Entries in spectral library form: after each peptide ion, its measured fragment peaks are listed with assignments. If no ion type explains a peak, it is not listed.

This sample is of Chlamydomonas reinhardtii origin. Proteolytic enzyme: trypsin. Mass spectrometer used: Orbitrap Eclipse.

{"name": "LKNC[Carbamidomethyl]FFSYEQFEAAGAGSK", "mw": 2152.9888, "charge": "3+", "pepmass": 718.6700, "data": [[223.108,152,"int. SY-28"],[240.098,103,"int. EQ-18"],[242.186,102,"b2"],[249.123,67,"int. FE-28"],[251.102,95,"int. SY"],[258.108,82,"int. EQ"],[275.081,110,"int. NC[Carbamidomethyl]"],[277.118,113,"int. FE"],[291.166,199,"y3"],[293.113,67,"int. YE"],[362.203,101,"y4"],[419.209,100,"y9^2"],[419.225,444,"y5"],[422.149,128,"int. NC[Carbamidomethyl]F"],[474.233,146,"y10-18^2"],[483.239,76,"y10^2"],[490.262,499,"y6"],[561.299,987,"y7"],[595.271,122,"b9^2"],[659.301,209,"b10^2"],[663.328,115,"b5"],[672.331,118,"y8-18"],[690.342,891,"y8"],[712.999,111,"precursor-17^3"],[797.355,88,"b12^2"],[797.857,111,"b12^2 isotope"],[810.397,208,"b6"],[837.410,1000,"y9"],[897.428,198,"b7"],[948.443,240,"y10-17"],[965.468,384,"y10"],[1060.489,222,"b8"],[1094.511,199,"y11"],[1189.535,186,"b9"],[1317.593,160,"b10"]]}
Assignment confidence: 0.99